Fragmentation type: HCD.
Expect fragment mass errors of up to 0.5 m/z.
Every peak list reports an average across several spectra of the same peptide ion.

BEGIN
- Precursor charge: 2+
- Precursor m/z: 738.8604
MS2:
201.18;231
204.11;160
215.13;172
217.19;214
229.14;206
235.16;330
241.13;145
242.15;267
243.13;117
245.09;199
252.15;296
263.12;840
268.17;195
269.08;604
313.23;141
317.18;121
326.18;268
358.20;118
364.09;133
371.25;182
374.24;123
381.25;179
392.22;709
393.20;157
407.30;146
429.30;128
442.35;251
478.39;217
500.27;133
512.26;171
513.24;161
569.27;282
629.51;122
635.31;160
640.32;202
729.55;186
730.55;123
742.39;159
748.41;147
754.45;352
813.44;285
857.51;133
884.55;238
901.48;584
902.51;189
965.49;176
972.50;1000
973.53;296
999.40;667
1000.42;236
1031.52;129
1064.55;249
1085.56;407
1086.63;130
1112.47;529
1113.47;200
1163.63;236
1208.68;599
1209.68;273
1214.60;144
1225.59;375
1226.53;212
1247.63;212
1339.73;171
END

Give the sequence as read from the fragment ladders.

A precursor at m/z 738.8604 with charge 2+ means a neutral mass of 1475.706 Da.

For the y series, read from the C-terminus and start from water plus a proton (19.018):
y(n) 381.25: +362.23 = a stretch that the mass alone does not identify
y(n) 512.26: +131.01 = M
y(n) 569.27: +57.01 = G
y(n) 640.32: +71.05 = A
y(n) 754.45: +114.13 = N
y(n) 901.48: +147.03 = F
y(n) 972.50: +71.02 = A
y(n) 1085.56: +113.06 = L/I
y(n) 1214.60: +129.04 = E
Gap between the last y ion and the whole peptide (MH+): 262.11 = maybe D + F, or D + M(+15.99), or M + M, or V + Y; order not shown

b fragments, read from the N-terminus, starting with one proton (1.007):
b2 263.12: +262.11 = maybe D + F, or D + M(+15.99), or M + M, or V + Y; order not shown
b3 392.22: +129.10 = E
b(n) 965.49: +573.27 = a stretch that the mass alone does not identify

Together the steps give <262.11>ELAFNAGM<362.23>, with each open stretch written as its mass. L stands for leucine or isoleucine, which have the same mass.

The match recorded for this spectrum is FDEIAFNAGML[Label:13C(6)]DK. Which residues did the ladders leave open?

262.11 = FD (calculated 262.095)
362.23 = L[Label:13C(6)]DK (calculated 362.226)
The peptide's calculated mass is 1475.706 Da.

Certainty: 0.99
Fragment ions: 381.25 is y3; 512.26 is y4; 569.27 is y5; 640.32 is y6; 754.45 is y7; 901.48 is y8; 972.50 is y9; 1085.56 is y10; 1214.60 is y11; 263.12 is b2; 392.22 is b3; 965.49 is b9; 374.24 is b3-H2O; 235.16 is a2; 364.09 is a3; 245.09 is b2-H2O or y2-NH3; 393.20 is b3 13C; 902.51 is y8 13C; 973.53 is y9 13C; 1086.63 is y10 13C